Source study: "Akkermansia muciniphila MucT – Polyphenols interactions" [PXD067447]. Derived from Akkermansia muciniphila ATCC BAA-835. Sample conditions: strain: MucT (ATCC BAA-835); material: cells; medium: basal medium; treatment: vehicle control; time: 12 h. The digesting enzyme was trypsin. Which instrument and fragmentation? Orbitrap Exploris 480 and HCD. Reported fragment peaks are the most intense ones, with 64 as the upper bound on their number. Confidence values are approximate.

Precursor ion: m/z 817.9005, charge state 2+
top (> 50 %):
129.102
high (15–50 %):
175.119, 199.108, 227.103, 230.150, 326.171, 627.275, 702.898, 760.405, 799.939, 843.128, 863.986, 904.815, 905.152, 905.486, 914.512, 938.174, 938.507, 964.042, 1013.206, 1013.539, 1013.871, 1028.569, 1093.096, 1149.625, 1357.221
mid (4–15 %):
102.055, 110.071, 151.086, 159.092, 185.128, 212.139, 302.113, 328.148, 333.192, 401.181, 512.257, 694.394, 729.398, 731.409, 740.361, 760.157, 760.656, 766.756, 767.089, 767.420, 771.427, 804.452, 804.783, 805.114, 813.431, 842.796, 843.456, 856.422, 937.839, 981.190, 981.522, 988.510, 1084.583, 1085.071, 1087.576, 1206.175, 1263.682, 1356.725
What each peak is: {"y2 +WK": 333.19, "y6": 731.41, "y8 +EQ": 988.51, "y9 +V": 1087.58, "b2 +IA": 185.13, "y1-H2O": 129.10, "E immonium": 102.06, "W immonium": 159.09}
Possible identities:
#1 IACEMVEQGLIDWK - strong
Modifications: none
Intensity explained: 14%
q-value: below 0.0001
Protein match: Pyruvate, phosphate dikinase (Amuc_1974, B2UNS1)
Protein's organism: Akkermansia muciniphila
Observed mass: 1633.786 Da